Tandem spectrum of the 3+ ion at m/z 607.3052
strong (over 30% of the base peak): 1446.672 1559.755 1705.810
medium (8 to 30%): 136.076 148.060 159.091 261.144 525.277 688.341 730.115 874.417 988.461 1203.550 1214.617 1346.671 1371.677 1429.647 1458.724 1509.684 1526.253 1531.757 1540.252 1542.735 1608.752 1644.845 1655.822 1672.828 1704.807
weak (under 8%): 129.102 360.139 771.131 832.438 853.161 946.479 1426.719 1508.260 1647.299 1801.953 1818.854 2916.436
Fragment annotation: b12 1446.67, b13 1559.76, b6 688.34, y1 148.06, b14 1672.83, a13 1531.76, b13-17 1542.74, b12-17 1429.65, b7 874.42, b10 1203.55, a14 1644.85, y2 261.14, b8 988.46, imm W 159.09, imm Y 136.08, b5 525.28, b14-17 1655.82, y8 946.48, y7 832.44
Sequences that fit:
  RPAAEYWNSQKDILE | high, 99%
Modified residues: none
Chemical formula: C81H122N22O26
Calculated monoisotopic mass: 1818.8901 Da
Precursor mass error: +2.0 ppm
Backbone bonds with an ion: 8 of 14
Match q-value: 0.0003
Neutral mass: 1818.894 Da
Residues whose order the peaks leave open: R1-E5, S9-Q10, K11-D12

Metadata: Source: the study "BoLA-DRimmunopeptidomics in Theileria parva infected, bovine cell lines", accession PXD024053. Material from Bos taurus was analysed. No enzymatic digestion preceded the measurement of these peptides.